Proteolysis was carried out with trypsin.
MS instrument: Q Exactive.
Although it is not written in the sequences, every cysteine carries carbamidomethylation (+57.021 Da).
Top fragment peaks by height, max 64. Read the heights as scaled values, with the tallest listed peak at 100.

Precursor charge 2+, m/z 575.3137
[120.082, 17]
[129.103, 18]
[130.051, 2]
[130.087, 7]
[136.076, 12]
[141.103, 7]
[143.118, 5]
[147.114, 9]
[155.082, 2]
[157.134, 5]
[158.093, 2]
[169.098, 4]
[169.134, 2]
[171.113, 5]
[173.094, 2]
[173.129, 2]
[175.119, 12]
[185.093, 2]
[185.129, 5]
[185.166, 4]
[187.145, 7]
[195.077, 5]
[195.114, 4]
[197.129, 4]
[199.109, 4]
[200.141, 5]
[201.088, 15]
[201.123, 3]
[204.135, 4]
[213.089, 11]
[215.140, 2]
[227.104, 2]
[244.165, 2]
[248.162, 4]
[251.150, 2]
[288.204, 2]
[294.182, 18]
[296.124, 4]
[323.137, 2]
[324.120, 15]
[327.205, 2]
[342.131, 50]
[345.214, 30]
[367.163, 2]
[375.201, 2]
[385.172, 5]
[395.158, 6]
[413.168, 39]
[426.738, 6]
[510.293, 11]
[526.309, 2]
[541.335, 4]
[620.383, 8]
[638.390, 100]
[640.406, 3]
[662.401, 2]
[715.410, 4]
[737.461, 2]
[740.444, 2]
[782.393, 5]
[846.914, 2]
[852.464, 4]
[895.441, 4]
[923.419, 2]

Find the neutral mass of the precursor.
Mass (neutral) 1148.613 Da, computed as (m/z − 1.00728) × 2.

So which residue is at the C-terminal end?
Lysine, symbol K.

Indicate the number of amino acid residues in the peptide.
11 residues in total.

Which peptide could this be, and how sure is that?
(pyro)-QTEAVPPVPTK [0.99]

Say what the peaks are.
y1-H2O 129.103, y1-NH3 130.087, int AV-CO 143.118, y1 147.114, int VP-CO 169.134, int AV 171.113, int EA-CO 173.094, a2 185.093, b2-H2O 195.077, int PP 195.114, int VP 197.129, int PT 199.109, int EA 201.088, b2 213.089, y2 248.162, int VPP 294.182, b3-H2O 324.120, y3-H2O 327.205, b3 342.131, y3 345.214, a4 385.172, b4-H2O 395.158, b4 413.168, y5 541.335, y6-H2O 620.383, y6 638.390, y7 737.461

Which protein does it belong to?
Probable elongation factor 1-gamma 2 (At1g57720, Q9FVT2), residues 208 to 218; number of other genes with the same peptide: 3.